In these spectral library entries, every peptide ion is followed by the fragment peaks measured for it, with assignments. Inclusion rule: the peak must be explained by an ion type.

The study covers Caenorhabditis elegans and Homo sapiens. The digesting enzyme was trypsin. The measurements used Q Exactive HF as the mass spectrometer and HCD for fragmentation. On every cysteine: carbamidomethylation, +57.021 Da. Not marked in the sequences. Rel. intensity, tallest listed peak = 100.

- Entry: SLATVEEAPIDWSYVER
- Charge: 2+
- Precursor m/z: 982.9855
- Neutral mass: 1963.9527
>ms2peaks
  (136.076,5%) [Imm-Y]
  (173.092,8%) [internal AT]
  (173.129,30%) [a2+]
  (175.119,18%) [y1+]
  (201.124,45%) [b2+]
  (229.119,8%) [internal VE]
  (231.098,5%) [internal EE-CO]
  (254.150,10%) [b3-H2O+]
  (259.093,5%) [internal EE]
  (272.160,17%) [b3+]
  (304.161,5%) [y2+]
  (326.171,8%) [internal PID]
  (330.129,5%) [internal EEA]
  (355.198,33%) [b4-H2O+]
  (358.162,5%) [internal VEE]
  (373.208,13%) [b4+]
  (401.202,5%) [internal ATVE]
  (403.232,5%) [y3+]
  (454.269,11%) [b5-H2O+]
  (566.296,4%) [y4+]
  (583.303,5%) [b6-H2O+]
  (599.281,4%) [internal PIDWS]
  (653.327,7%) [y5+]
  (712.351,4%) [b7-H2O+]
  (839.406,46%) [y6+]
  (954.436,11%) [y7+]
  (1164.570,100%) [y9+]
  (1235.608,37%) [y10+]
  (1346.634,5%) [y11-H2O+]
  (1364.648,23%) [y11+]
  (1475.677,9%) [y12-H2O+]
  (1493.690,41%) [y12+]
  (1592.755,16%) [y13+]
  (1693.809,5%) [y14+]
Est. probability: 99%

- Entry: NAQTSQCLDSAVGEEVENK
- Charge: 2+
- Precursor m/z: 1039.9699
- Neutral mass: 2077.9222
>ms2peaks
  (147.113,13%) [y1+]
  (158.093,25%) [a2+]
  (186.088,31%) [b2+]
  (200.103,11%) [internal AQ]
  (212.103,15%) [internal QT-H2O]
  (216.098,7%) [internal SQ]
  (230.114,16%) [internal QT]
  (244.130,11%) [y2-NH3+]
  (261.156,49%) [y2+]
  (296.135,10%) [b3-H2O+]
  (297.120,20%) [b3-NH3+]
  (314.145,62%) [b3+]
  (316.114,11%) [internal GEE]
  (372.188,31%) [y3-H2O+]
  (389.148,9%) [internal CLD]
  (390.199,33%) [y3+]
  (397.183,10%) [b4-H2O+]
  (398.167,13%) [b4-NH3+]
  (415.192,33%) [b4+]
  (484.216,19%) [b5-H2O+]
  (485.202,8%) [b5-NH3+]
  (489.269,29%) [y4+]
  (502.222,8%) [b5+]
  (600.293,12%) [y5-H2O+]
  (618.311,28%) [y5+]
  (747.359,10%) [y6+]
  (787.350,7%) [y7-NH3+]
  (790.320,7%) [b7+]
  (804.375,100%) [y7+]
  (903.441,31%) [y8+]
  (938.420,10%) [y17-H2O++]
  (974.475,17%) [y9+]
  (1061.508,39%) [y10+]
  (1158.503,8%) [b11-H2O+]
  (1176.543,39%) [y11+]
  (1289.632,25%) [y12+]
  (1449.649,34%) [y13+]
  (1560.679,15%) [y14-NH3+]
  (1577.720,9%) [y14+]
  (1664.742,20%) [y15+]
  (1765.792,25%) [y16+]
Est. probability: 99%